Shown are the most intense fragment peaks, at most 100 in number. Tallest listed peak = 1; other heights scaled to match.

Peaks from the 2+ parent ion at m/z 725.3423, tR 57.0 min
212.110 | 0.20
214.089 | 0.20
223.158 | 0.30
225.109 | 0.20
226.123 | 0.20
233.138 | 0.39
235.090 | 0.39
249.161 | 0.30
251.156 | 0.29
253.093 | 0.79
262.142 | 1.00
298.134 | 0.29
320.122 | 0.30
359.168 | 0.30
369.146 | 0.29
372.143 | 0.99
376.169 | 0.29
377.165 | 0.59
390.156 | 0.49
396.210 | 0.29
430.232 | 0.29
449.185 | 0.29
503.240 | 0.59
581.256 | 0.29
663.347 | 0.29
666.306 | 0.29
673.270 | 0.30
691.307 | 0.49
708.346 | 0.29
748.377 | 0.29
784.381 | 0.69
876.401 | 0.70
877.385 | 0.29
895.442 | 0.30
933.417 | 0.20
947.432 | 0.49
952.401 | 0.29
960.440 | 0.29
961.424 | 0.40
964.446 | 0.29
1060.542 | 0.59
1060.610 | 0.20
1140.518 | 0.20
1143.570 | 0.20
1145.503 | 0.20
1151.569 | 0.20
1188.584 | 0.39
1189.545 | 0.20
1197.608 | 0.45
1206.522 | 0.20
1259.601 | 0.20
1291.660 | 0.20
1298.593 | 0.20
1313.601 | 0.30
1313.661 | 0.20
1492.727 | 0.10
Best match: HDHIYFFLDDK, 99%
Formula: C69H92N16O19; Calculated mass: 1448.6725 Da; Cleavages seen: 7 of 10; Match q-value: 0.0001; Measured neutral mass: 1448.670 Da
Fragment assignments:
262.142  y2
377.165  y3
784.381  y6
947.432  y7
1060.542  y8
1197.608  y9
253.093  b2
390.156  b3
503.240  b4
666.306  b5
960.440  b7
372.143  b3-H2O

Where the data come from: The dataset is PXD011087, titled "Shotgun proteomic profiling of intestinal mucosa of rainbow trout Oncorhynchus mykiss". The sample comes from Oncorhynchus mykiss. Recorded for this sample: material: posterior intestinal mucosa; treatment: Yersinia ruckeri biotype 1 (CSF007-82) bath exposure; time: 3 days post exposure; extract: FASP tryptic digest. Proteolysis: trypsin. The mass spectrometer used for acquisition was TripleTOF 5600.